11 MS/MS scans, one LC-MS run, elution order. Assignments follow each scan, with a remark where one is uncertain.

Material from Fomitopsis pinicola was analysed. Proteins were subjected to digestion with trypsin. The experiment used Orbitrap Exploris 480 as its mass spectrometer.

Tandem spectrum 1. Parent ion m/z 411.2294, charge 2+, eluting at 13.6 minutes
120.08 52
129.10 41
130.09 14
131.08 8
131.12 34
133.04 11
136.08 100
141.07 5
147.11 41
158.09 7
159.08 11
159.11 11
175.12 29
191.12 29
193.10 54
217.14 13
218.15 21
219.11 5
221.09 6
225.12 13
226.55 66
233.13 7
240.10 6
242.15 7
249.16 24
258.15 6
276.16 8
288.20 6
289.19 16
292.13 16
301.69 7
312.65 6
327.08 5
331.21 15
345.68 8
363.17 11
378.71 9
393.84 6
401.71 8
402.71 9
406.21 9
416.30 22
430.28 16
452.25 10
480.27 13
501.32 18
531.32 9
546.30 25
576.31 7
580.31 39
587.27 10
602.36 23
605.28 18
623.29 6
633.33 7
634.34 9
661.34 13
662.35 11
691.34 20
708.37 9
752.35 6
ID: LQGAYAAK
Match confidence: secure
Modified residues: none | Error: -0.1 ppm | Intensity explained: 35% | Cleavages seen: 6 of 7 | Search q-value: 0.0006
Peak labels: {"147.11": "y1+", "218.15": "y2+", "289.19": "y3+", "452.25": "y4+", "580.31": "y6+", "708.37": "y7+", "242.15": "b2+", "129.10": "y1-H2O+", "130.09": "y1-NH3+", "691.34": "y7-NH3+", "225.12": "b2-NH3+", "402.71": "p-NH3++", "292.13": "internal GAY", "363.17": "internal GAYA", "136.08": "immonium Y"}

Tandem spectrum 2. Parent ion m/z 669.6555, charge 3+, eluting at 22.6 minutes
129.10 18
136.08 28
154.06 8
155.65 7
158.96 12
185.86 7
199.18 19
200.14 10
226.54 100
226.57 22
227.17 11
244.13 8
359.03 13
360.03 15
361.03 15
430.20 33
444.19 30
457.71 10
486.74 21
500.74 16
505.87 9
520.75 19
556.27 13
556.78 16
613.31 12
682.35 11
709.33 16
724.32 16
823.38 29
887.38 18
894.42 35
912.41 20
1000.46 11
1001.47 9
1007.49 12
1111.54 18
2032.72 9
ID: YTGHHQYLIANSNTTMR
Match confidence: probable
Modified residues: none | Error: +0.9 ppm | Intensity explained: 31% | Cleavages seen: 6 of 16 | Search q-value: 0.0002
Peak labels: {"709.33": "y6+", "823.38": "y7+", "894.42": "y8+", "1007.49": "y9+", "724.32": "b6+", "887.38": "b7+", "444.19": "b7++", "1000.46": "b8+", "500.74": "b8++", "136.08": "immonium Y"}

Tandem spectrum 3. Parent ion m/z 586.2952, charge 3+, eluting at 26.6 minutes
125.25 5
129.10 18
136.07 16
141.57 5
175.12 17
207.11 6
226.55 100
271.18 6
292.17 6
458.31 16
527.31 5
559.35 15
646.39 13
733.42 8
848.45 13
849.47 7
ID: YKSATGATEDSSTGLLR
Match confidence: probable
Modified residues: none | Error: -0.1 ppm | Intensity explained: 43% | Cleavages seen: 7 of 16 | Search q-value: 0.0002
Peak labels: {"175.12": "y1+", "458.31": "y4+", "559.35": "y5+", "646.39": "y6+", "733.42": "y7+", "848.45": "y8+", "292.17": "b2+", "271.18": "y2-NH3+", "136.07": "immonium Y"}

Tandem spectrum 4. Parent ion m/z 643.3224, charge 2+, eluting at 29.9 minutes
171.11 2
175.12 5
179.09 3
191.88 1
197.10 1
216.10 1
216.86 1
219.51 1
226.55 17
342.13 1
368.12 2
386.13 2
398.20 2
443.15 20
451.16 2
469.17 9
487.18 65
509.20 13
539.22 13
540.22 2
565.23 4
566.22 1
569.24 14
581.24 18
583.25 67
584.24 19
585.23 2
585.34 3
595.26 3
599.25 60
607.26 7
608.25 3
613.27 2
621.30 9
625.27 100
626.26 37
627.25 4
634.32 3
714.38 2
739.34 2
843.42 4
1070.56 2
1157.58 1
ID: QSNIEEPEAIR
Match confidence: probable
Modified residues: none | Error: -0.6 ppm | Intensity explained: 4% | Cleavages seen: 6 of 10 | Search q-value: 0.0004
Peak labels: {"175.12": "y1+", "585.34": "y5+", "714.38": "y6+", "843.42": "y7+", "1070.56": "y9+", "1157.58": "y10+", "216.10": "b2+", "634.32": "p-H2O++"}

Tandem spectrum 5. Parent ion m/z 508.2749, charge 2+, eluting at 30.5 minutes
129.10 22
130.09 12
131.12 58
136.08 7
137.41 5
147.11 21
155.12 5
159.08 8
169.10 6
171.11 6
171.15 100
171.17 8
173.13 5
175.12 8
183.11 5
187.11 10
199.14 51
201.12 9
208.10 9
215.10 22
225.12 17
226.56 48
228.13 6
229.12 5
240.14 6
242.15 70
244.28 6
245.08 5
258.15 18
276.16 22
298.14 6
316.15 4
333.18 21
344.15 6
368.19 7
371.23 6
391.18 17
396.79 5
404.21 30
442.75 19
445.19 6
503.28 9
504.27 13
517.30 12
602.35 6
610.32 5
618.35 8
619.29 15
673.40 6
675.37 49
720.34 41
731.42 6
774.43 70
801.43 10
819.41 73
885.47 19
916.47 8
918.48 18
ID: VDAGAVDQLK
Match confidence: probable
Modified residues: none | Error: +0.7 ppm | Intensity explained: 14% | Cleavages seen: 6 of 9 | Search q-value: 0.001
Peak labels: {"147.11": "y1+", "503.28": "y4+", "602.35": "y5+", "673.40": "y6+", "801.43": "y8+", "916.47": "y9+", "215.10": "b2+", "129.10": "y1-H2O+", "130.09": "y1-NH3+", "371.23": "y3-NH3+", "187.11": "a2+", "258.15": "a3+"}
Probable second peptide in the scan: LQVGTIAGEK, 2+, precursor 508.29. Ions: b2+ 242.15, y2+ 276.16, y3+ 333.18, y4+ 404.21, y5+ 517.30, y6+ 618.35, y7+ 675.37, y8+ 774.43

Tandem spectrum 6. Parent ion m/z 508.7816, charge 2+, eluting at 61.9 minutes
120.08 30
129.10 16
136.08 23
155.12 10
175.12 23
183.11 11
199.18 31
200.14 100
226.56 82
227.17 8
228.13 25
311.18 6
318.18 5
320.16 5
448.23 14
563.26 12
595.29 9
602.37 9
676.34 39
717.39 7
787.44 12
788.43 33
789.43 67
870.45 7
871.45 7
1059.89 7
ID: NIILDC[+57.0215]LR
Match confidence: secure
Modified residues: carbamidomethylation on C6 | Error: +0.2 ppm | Intensity explained: 53% | Cleavages seen: 5 of 7 | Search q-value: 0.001
Peak labels: {"175.12": "y1+", "448.23": "y3+", "563.26": "y4+", "676.34": "y5+", "789.43": "y6+", "228.13": "b2+", "200.14": "a2+", "199.18": "internal II-CO", "227.17": "internal II"}

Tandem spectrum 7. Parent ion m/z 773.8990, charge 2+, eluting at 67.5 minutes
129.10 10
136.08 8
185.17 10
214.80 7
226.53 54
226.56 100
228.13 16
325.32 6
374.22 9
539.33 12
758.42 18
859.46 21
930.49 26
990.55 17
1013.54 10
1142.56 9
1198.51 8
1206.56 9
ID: GLGLEM[+15.9949]ATALAEAGAR
Match confidence: probable
Modified residues: oxidation on M6 | Error: +0.9 ppm | Intensity explained: 31% | Cleavages seen: 6 of 15 | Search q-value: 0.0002
Peak labels: {"374.22": "y4+", "758.42": "y8+", "859.46": "y9+", "930.49": "y10+", "1206.56": "y12+", "228.13": "b3+", "1013.54": "y11-CH4SO+"}

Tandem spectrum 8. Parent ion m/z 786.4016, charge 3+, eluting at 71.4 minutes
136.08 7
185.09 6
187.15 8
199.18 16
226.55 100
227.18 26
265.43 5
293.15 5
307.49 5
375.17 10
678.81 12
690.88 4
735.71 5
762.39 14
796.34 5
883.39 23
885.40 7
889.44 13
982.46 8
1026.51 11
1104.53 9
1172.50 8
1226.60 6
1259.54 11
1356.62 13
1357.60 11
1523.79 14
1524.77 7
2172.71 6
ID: LLVSC[+57.0215]NFPSISIHSGLAQEER
Match confidence: probable
Modified residues: carbamidomethylation on C5 | Error: -0.7 ppm | Intensity explained: 27% | Cleavages seen: 5 of 20 | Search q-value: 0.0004
Peak labels: {"889.44": "y8+", "1026.51": "y9+", "1226.60": "y11+", "1523.79": "y14+", "762.39": "y14++", "227.18": "b2+", "199.18": "a2+"}

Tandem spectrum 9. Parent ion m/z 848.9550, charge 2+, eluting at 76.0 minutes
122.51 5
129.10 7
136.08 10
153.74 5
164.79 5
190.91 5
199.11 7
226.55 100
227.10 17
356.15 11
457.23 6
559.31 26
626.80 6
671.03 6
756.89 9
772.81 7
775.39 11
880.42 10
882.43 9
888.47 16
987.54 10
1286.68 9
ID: ALPEEGLVLTDPDSLK
Match confidence: probable
Modified residues: none | Error: +1.4 ppm | Intensity explained: 33% | Cleavages seen: 6 of 15 | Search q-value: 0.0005
Peak labels: {"559.31": "y5+", "775.39": "y7+", "888.47": "y8+", "987.54": "y9+", "1286.68": "y12+", "756.89": "y14++", "129.10": "y1-H2O+", "356.15": "internal PEE"}

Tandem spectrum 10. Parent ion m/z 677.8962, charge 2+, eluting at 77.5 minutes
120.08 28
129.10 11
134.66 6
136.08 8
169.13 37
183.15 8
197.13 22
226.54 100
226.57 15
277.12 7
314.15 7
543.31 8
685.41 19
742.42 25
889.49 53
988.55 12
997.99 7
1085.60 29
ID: VGIPVFGPSALAAR
Match confidence: probable
Modified residues: none | Error: +0.7 ppm | Intensity explained: 61% | Cleavages seen: 5 of 13 | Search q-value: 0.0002
Peak labels: {"685.41": "y7+", "742.42": "y8+", "889.49": "y9+", "988.55": "y10+", "1085.60": "y11+", "543.31": "y11++", "129.10": "a2+", "169.13": "internal PV-CO", "197.13": "internal PV", "120.08": "immonium F"}

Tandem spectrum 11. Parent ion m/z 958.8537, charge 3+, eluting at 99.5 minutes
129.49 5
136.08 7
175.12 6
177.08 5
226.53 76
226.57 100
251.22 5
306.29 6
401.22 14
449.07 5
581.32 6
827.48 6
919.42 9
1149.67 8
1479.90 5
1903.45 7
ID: VSPIPSLDQLVPQLLELLTNTSDPER
Match confidence: uncertain
Peak labels: {"175.12": "y1+", "401.22": "y3+", "919.42": "y8+", "581.32": "b6+", "1149.67": "b11+"}